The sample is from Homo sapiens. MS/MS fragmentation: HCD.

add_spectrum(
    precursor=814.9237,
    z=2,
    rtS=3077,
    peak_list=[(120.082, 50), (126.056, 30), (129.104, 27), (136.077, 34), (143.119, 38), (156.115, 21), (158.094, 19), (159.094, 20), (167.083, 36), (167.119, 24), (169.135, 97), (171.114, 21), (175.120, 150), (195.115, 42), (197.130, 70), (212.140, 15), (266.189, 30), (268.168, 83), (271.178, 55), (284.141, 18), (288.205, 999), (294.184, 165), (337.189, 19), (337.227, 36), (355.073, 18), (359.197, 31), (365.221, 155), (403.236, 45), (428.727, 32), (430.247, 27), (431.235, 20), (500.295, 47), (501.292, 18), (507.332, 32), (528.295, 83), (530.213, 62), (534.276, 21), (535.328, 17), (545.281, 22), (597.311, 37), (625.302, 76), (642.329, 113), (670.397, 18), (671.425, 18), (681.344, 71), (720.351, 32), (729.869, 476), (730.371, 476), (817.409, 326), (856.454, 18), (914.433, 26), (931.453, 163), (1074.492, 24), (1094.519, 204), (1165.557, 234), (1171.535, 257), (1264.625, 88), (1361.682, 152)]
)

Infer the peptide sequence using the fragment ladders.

The neutral mass of the precursor (m/z 814.9237, 2+) is 1627.833 Da.

Here is the y series, read from the C-terminus and starting from water plus a proton (19.018):
y1 175.120: +156.102 = R
y2 288.205: +113.085 = L/I
y3 403.236: +115.031 = D
y4 534.276: +131.040 = M
y5 720.351: +186.075 = W
y6 817.409: +97.058 = P
y7 931.453: +114.044 = N
y8 1094.519: +163.066 = Y
y9 1165.557: +71.038 = A
y10 1264.625: +99.068 = V
y11 1361.682: +97.057 = P
Taking the last y ion from MH+ leaves 267.16 = a stretch of undetermined residues

From the N-terminus, the b series, with one proton (1.007) as its origin:
b2 171.114: +170.107 = a gap, perhaps A + V, or G + L/I
b3 268.168: +97.054 = P
b4 365.221: +97.053 = P
b6 535.328: +170.107 = a gap, perhaps A + V, or G + L/I

Sequence with mass gaps: {170.107}PPVAYNPWMDLR. L is written for L/I.

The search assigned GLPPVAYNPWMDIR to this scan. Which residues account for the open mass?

170.107: GL, 170.106 by calculation
Calculated mass 1627.818 Da; observed 1627.833 Da.

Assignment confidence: 0.99
Annotated peaks: 136.077: Y immonium, 143.119: a2, 158.094: y1-17, 159.094: W immonium, 167.119: int. PP-28, 169.135: int. PV-28, 171.114: b2, 175.120: y1, 195.115: int. PP, 197.130: int. PV, 268.168: b3, 271.178: y2-17, 284.141: int. PW, 288.205: y2, 294.184: int. PPV, 337.227: a4, 365.221: b4, 403.236: y3, 431.235: int. PVAY, 507.332: a6, 530.213: int. PWMD, 534.276: y4, 535.328: b6, 642.329: int. PPVAYN, 681.344: y11^2, 720.351: y5, 729.869: y12^2, 730.371: y12^2+i, 817.409: y6, 914.433: y7-17, 931.453: y7, 1094.519: y8, 1165.557: y9, 1264.625: y10, 1361.682: y11